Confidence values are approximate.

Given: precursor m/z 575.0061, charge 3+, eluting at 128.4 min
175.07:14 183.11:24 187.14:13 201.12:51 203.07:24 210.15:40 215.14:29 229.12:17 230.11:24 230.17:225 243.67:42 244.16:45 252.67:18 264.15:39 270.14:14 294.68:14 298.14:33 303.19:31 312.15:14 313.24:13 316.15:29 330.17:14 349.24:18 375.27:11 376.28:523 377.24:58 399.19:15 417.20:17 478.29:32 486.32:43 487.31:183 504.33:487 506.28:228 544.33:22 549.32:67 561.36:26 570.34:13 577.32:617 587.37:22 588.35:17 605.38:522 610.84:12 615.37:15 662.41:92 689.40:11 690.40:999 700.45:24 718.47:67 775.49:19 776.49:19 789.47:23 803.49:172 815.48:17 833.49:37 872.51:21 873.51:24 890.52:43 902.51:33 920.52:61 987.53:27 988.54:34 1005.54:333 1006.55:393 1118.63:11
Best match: (+229.16)-FEALISDLTQK(+229.16)
Certainty: 99%
Formula: C73[13C]8H133N15[15N]2O23 | Calculated mass: 1721.9969 Da | Intensity explained: 94% | Order not shown by the fragments: none
Ion assignments:
| m/z | ion |
|---|---|
| 175.07 | int SD-CO |
| 183.11 | int IS-H2O |
| 187.14 | int LT-CO |
| 201.12 | int IS |
| 203.07 | int SD |
| 215.14 | int LT |
| 229.12 | int DL |
| 230.11 | int TQ |
| 230.17 | tag ion |
| 244.16 | y2-NH3^2+ |
| 252.67 | y2^2+ |
| 294.68 | y3-NH3^2+ |
| 298.14 | int ISD-H2O |
| 303.19 | y3^2+ |
| 312.15 | int DLT-H2O |
| 316.15 | int ISD |
| 330.17 | int DLT |
| 349.24 | a1 |
| 376.28 | y1 |
| 377.24 | b1 |
| 417.20 | int SDLT |
| 478.29 | a2 |
| 486.32 | y2-H2O |
| 487.31 | y2-NH3 |
| 504.33 | y2 |
| 506.28 | b2 |
| 549.32 | a3 |
| 577.32 | b3 |
| 587.37 | y3-H2O |
| 588.35 | y3-NH3 |
| 605.38 | y3 |
| 662.41 | a4 |
| 690.40 | b4 |
| 700.45 | y4-H2O |
| 718.47 | y4 |
| 775.49 | a5 |
| 776.49 | a5 iso1 |
| 803.49 | b5 |
| 815.48 | y5-H2O |
| 833.49 | y5 |
| 872.51 | b6-H2O |
| 890.52 | b6 |
| 902.51 | y6-H2O |
| 920.52 | y6 |
| 987.53 | b7-H2O |
| 1005.54 | b7 |
| 1006.55 | b7 iso1 |
| 1118.63 | b8 |

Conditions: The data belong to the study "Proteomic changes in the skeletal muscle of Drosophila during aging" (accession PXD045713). The sample derives from Drosophila melanogaster. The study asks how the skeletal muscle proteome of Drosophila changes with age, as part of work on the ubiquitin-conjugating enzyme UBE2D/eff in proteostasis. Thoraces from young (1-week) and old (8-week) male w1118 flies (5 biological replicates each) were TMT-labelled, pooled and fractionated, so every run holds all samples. Experimental condition: run type: fraction series; strain: w1118; material: thorax (skeletal muscle), male; mixed conditions: age 1 week and 8 weeks; fraction: 6. Digestion of the proteins employed trypsin. Precursors were fragmented using HCD; instrument: Orbitrap Fusion.